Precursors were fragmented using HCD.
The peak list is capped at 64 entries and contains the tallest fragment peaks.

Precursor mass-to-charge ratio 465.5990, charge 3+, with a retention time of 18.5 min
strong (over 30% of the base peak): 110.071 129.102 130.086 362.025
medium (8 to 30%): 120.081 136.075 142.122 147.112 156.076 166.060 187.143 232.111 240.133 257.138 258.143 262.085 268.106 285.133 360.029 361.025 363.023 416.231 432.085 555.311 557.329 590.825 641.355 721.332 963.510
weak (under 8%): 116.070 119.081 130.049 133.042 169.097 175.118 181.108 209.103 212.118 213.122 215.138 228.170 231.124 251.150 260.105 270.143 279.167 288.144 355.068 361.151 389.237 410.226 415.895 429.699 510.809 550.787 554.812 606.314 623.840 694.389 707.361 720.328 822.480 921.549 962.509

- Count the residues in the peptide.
  Length: 12 residues.

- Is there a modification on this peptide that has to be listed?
  Yes, the following: carbamidomethylation on C3.

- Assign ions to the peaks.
  y1 +K at 147.112 | y3 +LE at 389.237 | y5 +PA at 557.329 | y5 2+ at 279.167 | y6 +H at 694.389 | y7 +K at 822.480 | y8 +V at 921.549 | y9 2+ +V at 510.809 | y10 2+ +C(+57.02) at 590.825 | y11 2+ +T at 641.355 | b2 +IT at 215.138 | y1-H2O at 129.102 | y1-NH3 at 130.086 | y2-H2O at 258.143 | a2 at 187.143 | int(TC(+57.02)V) at 361.151 | immonium H at 110.071 | immonium C(cam) at 133.042

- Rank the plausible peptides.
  {"ITC(+57.02)VVKHPALEK": "99%"}

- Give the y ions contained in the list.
  y1, y3, y5, y6, y7, y8, y9, y10 and y11.

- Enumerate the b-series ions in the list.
  b2.